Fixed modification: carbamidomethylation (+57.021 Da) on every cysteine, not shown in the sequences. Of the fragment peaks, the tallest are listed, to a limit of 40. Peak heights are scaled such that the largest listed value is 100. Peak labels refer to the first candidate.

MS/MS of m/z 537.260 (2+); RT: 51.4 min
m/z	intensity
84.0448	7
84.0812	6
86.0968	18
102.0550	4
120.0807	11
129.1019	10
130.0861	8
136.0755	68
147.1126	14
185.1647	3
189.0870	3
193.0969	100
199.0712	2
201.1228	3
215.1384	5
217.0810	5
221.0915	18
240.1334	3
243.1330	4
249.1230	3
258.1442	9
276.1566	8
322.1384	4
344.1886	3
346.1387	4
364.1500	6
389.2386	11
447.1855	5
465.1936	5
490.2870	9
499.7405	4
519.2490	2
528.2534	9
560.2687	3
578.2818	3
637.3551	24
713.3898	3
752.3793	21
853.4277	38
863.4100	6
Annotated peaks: {"147.1126": "y1 +K", "276.1566": "y2 +E", "389.2386": "y3 +L", "490.2870": "y4 +T", "637.3551": "y5 +F", "752.3793": "y6 +N(+0.98)", "853.4277": "y7 +T", "221.0915": "b2 +GY", "322.1384": "b3 +T", "129.1019": "y1-H2O", "130.0861": "y1-NH3", "258.1442": "y2-H2O", "499.7405": "y8-H2O(2+)", "193.0969": "a2", "528.2534": "prec-H2O(2+)", "189.0870": "int TN(+0.98)-CO", "199.0712": "int TN(+0.98)-H2O", "215.1384": "int TL", "217.0810": "int TN(+0.98)", "243.1330": "int LE", "249.1230": "int FT", "346.1387": "int TN(+0.98)F-H2O", "364.1500": "int TN(+0.98)F", "465.1936": "int TN(+0.98)FT", "84.0448": "imm. E-H2O", "84.0812": "imm. K-NH3", "86.0968": "imm. L/I", "102.0550": "imm. E", "120.0807": "imm. F", "136.0755": "imm. Y"}
What it could be:
* GYTN(+0.98)FTLEK | high
PTMs: deamidation on N4 | Formula: C49H72N10O17 | Intensity explained: 93% | Bond coverage: 7 of 8 | Neutral mass: 1072.505 Da | Stretches of unproven order: G1-Y2

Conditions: The sample was obtained from Homo sapiens. Recorded for this sample: material: lung tissue; clinical group: lung adenocarcinoma tumor; method: nanoLC-MS/MS, Q Exactive Plus, data-dependent, label-free. Fragmentation | HCD.